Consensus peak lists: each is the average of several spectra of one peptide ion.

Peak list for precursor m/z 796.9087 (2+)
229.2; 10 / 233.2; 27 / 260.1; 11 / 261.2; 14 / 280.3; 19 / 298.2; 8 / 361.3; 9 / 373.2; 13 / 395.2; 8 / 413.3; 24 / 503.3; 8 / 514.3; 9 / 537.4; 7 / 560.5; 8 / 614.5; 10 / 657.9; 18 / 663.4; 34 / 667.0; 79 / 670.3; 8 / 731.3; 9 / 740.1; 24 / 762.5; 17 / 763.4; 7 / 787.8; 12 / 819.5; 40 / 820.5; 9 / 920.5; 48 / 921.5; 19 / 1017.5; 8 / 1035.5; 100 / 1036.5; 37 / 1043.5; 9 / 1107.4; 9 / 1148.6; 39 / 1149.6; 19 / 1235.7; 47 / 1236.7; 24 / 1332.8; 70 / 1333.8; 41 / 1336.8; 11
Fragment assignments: 1035.5 [y10], 667.0 [y13^2], 1332.8 [y13], 920.5 [y9], 1235.7 [y12], 1333.8 [y13 M+1], 819.5 [y8], 1148.6 [y11], 1036.5 [y10 M+1], 663.4 [y6], 233.2 [a2], 1236.7 [y12 M+1], 1149.6 [y11 M+1], 921.5 [y9 M+1], 657.9 [y13-H2O^2], 762.5 [y7], 261.2 [b2], 787.8 [parent-H2O^2], 820.5 [y8 M+1], 361.3 [y3], 503.3 [y5], 1017.5 [y10-H2O], 763.4 [y7 M+1]
Interpretation: IFPSIDTGVC(cam)AASVR [very high, 99%]
Modifications: carbamidomethylation on C10 | Chemical formula: C69H113N19O22S | Calculated monoisotopic mass: 1591.8028 Da | Intensity explained: 79% | Bond coverage: 10 of 14 | Protein: Thiol peroxidase (tpx, P0A862) | Position in protein: 52-66 | Residues whose order the peaks leave open: I1-F2, S13-R15

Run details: The specimen is from Escherichia coli. Note that fragmentation was by HCD. Low-resolution MS/MS; allow 0.5 m/z on fragment masses.